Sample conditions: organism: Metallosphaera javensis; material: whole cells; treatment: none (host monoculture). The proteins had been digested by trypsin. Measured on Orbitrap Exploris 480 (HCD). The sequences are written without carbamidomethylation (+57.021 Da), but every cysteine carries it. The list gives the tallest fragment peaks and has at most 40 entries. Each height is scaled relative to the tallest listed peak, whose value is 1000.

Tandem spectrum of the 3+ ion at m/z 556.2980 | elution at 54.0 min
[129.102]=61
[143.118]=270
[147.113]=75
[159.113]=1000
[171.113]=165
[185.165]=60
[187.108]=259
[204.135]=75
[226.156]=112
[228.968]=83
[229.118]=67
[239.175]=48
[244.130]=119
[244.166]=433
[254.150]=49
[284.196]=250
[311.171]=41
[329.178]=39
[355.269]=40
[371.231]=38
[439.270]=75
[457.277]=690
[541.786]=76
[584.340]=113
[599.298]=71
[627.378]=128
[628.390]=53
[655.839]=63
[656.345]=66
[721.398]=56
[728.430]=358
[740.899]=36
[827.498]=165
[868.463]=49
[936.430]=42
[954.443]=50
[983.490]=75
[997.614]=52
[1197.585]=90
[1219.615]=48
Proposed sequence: SVGIIDVDFHGPSVPK (high)
Theoretical neutral mass: 1665.8726 Da | Bond coverage: 11 of 15 | Residues whose order the peaks leave open: S1-V2, G11-V14
Annotation:
[129.102]=61 y1-H2O
[143.118]=270 internal GI-CO
[147.113]=75 y1
[159.113]=1000 a2
[171.113]=165 internal GI
[185.165]=60 none
[187.108]=259 b2
[204.135]=75 none
[226.156]=112 y2-H2O
[228.968]=83 none
[229.118]=67 internal ID
[239.175]=48 none
[244.130]=119 b3
[244.166]=433 y2
[254.150]=49 none
[284.196]=250 internal GII
[311.171]=41 none
[329.178]=39 none
[355.269]=40 none
[371.231]=38 none
[439.270]=75 none
[457.277]=690 none
[541.786]=76 y10++
[584.340]=113 y6
[599.298]=71 y11++
[627.378]=128 none
[628.390]=53 none
[655.839]=63 y12++
[656.345]=66 y12++ iso1
[721.398]=56 y7
[728.430]=358 none
[740.899]=36 y14++
[827.498]=165 none
[868.463]=49 y8
[936.430]=42 none
[954.443]=50 none
[983.490]=75 y9
[997.614]=52 none
[1197.585]=90 y11
[1219.615]=48 b12-H2O